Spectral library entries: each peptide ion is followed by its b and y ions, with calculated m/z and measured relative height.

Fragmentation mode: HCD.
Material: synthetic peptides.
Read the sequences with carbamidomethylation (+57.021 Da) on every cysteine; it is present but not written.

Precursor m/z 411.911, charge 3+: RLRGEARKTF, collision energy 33
166.086 999 y1
213.650 371 b3++
267.134 349 y2
270.192 349 b2
306.682 306 b5++
311.687 302 y5++
420.252 448 b7++
539.312 341 y9++
622.367 314 y5
808.431 277 y7

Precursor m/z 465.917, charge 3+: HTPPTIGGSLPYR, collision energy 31
175.119 135 y1
217.113 14 b4++
218.121 89 y3++
239.114 150 b2
267.637 26 b5++
274.663 32 y4++
324.179 18 b6++
336.167 15 b3
338.182 44 y2
352.690 63 b7++
375.201 14 y7++
381.201 16 b8++
433.219 14 b4
435.235 852 y3
534.267 438 b5
548.319 137 y4
579.319 9 y11++
611.317 26 b12++
635.351 128 y5
647.351 63 b6
692.373 282 y6
704.373 17 b7
749.394 999 y7
761.394 31 b8
848.426 48 b9
862.478 76 y8
961.510 6 b10
963.526 9 y9

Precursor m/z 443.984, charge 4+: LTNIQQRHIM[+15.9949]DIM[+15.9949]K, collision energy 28
147.113 134 y1
215.139 100 b2
294.148 30 y2
329.182 52 b3
391.693 26 y6++
401.871 17 y9+++
407.232 59 y3
493.929 23 b12+++
496.275 44 b8++
520.266 461 y12+++
522.259 27 y4
538.273 25 y8++
553.948 999 y13+++
602.302 65 y9++
666.332 154 y10++
669.295 33 y5
683.848 64 b11++
722.874 110 y11++
740.390 27 b12++
779.895 25 y12++
782.379 21 y6